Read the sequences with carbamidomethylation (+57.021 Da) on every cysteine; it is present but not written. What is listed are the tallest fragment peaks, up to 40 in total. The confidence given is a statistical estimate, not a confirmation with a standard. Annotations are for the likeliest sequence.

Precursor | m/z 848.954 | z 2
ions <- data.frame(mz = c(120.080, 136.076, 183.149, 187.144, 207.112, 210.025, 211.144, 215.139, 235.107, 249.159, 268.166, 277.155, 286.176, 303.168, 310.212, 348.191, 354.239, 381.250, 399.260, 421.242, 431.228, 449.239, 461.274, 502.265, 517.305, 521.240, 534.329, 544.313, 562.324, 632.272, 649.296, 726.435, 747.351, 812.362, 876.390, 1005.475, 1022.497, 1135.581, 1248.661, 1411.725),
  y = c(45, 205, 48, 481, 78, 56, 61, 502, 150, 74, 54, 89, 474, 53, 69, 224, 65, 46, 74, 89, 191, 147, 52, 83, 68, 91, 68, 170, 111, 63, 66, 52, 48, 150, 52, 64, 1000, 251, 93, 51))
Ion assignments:
136.076	immonium Y
183.149	LP-CO internal
187.144	a2
207.112	AY-CO internal
211.144	LP internal
215.139	b2
235.107	AY internal
249.159	YL-CO internal
268.166	b3-H2O
277.155	YL internal
286.176	b3
348.191	LAY internal
421.242	a4
431.228	b4-H2O
449.239	b4
461.274	LAYL internal
502.265	PLYQ internal
521.240	y4
534.329	a5
544.313	b5-H2O
562.324	b5
632.272	y5-NH3
649.296	y5
747.351	PLYQNM internal
812.362	y6
1005.475	y8-NH3
1022.497	y8
1135.581	y9
1248.661	y10
1411.725	y11
Sequences that fit: {"TLAYLLPLYQNMEK": "99%"}
Modifications: none
Chemical formula: C79H125N17O22S
Matched intensity: 90%
Backbone bonds with an ion: 8 of 13
Species: Leishmania tarentolae
Measured neutral mass: 1695.893 Da

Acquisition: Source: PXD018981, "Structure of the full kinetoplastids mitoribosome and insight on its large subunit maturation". Species listed for the study: Leishmania tarentolae and Trypanosoma cruzi cruzi. Protein cleavage by trypsin. MS/MS on Q Exactive, fragmentation by HCD.